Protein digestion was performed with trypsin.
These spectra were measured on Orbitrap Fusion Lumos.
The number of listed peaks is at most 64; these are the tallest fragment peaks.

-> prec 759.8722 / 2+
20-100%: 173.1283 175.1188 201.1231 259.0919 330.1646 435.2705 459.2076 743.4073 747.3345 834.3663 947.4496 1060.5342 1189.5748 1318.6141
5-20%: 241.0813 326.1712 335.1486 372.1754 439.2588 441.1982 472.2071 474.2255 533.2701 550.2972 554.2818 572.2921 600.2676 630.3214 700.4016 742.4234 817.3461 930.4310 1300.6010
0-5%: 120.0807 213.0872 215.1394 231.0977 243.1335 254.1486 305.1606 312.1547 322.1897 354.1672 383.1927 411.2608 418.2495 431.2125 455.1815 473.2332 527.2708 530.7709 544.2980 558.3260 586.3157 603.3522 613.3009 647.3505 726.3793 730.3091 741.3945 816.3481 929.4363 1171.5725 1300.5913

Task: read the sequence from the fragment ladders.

The neutral mass calculated from the precursor m/z 759.8722 and charge 2+ is 1517.730 Da.

Here is the y series, read from the C-terminus and starting from water plus a proton (19.018):
y1 175.1188: +156.1010 = R
y2 335.1486: +160.0298 = C(+57.02)
y3 472.2071: +137.0585 = H
y4 600.2676: +128.0605 = Q
y5 747.3345: +147.0669 = F
y6 834.3663: +87.0318 = S
y7 947.4496: +113.0833 = L/I
y8 1060.5342: +113.0846 = L/I
y9 1189.5748: +129.0406 = E
y10 1318.6141: +129.0393 = E
Intact peptide (MH+) less the final y ion: 200.12 = a gap, perhaps L/I + S, or T + V

The b ladder begins at 1.007 (a proton) and is read from the N-terminus:
b2 201.1231: +200.1158 = a gap, perhaps L/I + S, or T + V
b3 330.1646: +129.0415 = E
b4 459.2076: +129.0430 = E
b5 572.2921: +113.0845 = L/I

Together the steps give [200.1158]EELLSFQHC(cam)R, with each open stretch written as its mass. L = Leu or Ile.

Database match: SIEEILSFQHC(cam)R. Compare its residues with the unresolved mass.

The gap of 200.1158 is SI, calculated 200.116.
Peptide mass: 1517.730 Da (calculated).

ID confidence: 99%
Ions assigned: 120.0807 -> F immonium, 173.1283 -> a2+, 175.1188 -> y1+, 201.1231 -> b2+, 215.1394 -> internal IE-CO, 231.0977 -> internal EE-CO, 241.0813 -> internal EE-H2O, 243.1335 -> internal IE, 259.0919 -> internal EE, 312.1547 -> b3-H2O+, 330.1646 -> b3+, 335.1486 -> y2+, 354.1672 -> internal IEE-H2O, 372.1754 -> internal IEE, 431.2125 -> a4+, 441.1982 -> b4-H2O+, 455.1815 -> y3-NH3+, 459.2076 -> b4+, 472.2071 -> y3+, 474.2255 -> y7++, 530.7709 -> y8++, 544.2980 -> a5+, 554.2818 -> b5-H2O+, 572.2921 -> b5+, 600.2676 -> y4+, 730.3091 -> y5-NH3+, 747.3345 -> y5+, 816.3481 -> y6-H2O+, 817.3461 -> y6-NH3+, 834.3663 -> y6+, 929.4363 -> y7-H2O+, 930.4310 -> y7-NH3+, 947.4496 -> y7+, 1060.5342 -> y8+, 1171.5725 -> y9-H2O+, 1189.5748 -> y9+, 1300.6010 -> y10-H2O+, 1318.6141 -> y10+